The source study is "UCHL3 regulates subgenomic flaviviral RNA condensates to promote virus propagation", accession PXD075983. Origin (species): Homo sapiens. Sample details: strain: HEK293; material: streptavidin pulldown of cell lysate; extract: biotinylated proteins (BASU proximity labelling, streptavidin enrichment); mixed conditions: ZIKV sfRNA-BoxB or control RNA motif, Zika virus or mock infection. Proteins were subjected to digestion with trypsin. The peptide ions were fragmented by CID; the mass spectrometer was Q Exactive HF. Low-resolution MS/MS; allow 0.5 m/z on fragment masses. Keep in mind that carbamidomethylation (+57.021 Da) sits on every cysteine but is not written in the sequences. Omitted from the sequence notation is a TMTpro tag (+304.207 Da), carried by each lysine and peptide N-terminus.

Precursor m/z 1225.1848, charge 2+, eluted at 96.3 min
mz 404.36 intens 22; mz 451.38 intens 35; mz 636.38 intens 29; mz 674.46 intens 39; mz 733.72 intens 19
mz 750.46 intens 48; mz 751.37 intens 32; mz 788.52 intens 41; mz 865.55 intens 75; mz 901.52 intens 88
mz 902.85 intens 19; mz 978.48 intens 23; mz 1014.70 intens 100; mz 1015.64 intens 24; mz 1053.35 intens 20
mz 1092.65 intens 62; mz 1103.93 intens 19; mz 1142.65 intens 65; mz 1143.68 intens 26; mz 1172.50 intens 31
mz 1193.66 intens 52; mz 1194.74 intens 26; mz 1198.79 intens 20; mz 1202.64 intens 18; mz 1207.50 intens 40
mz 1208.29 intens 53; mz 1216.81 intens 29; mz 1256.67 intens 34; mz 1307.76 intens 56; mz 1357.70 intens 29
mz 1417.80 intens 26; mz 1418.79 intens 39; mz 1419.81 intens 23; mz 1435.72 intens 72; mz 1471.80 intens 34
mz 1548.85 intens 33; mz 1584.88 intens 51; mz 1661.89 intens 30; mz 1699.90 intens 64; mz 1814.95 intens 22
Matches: {"VAAQNLIQNTNIDNGQK": "firm"}
Modifications: only the fixed ones; Monoisotopic mass: 2448.3582 Da; Precursor error: -1.3 ppm; Protein: Mediator of RNA polymerase II transcription subunit 29 (MED29, Q9NX70); Position in protein: 77-93; Neutral mass: 2448.355 Da; Residues whose order the peaks leave open: A2-Q4, G15-Q16
Fragment matches: 404.36: b1 | 451.38: y1 | 636.38: y3 | 674.46: b4 | 750.46: y4 | 788.52: b5 | 865.55: y5 | 901.52: b6 | 978.48: y6 | 1014.70: b7 | 1015.64: b7 isotope | 1092.65: y7 | 1142.65: b8 | 1143.68: b8 isotope | 1193.66: y8 | 1194.74: y8 isotope | 1256.67: b9 | 1307.76: y9 | 1357.70: b10 | 1417.80: y10-H2O | 1435.72: y10 | 1471.80: b11 | 1548.85: y11 | 1584.88: b12 | 1661.89: y12 | 1699.90: b13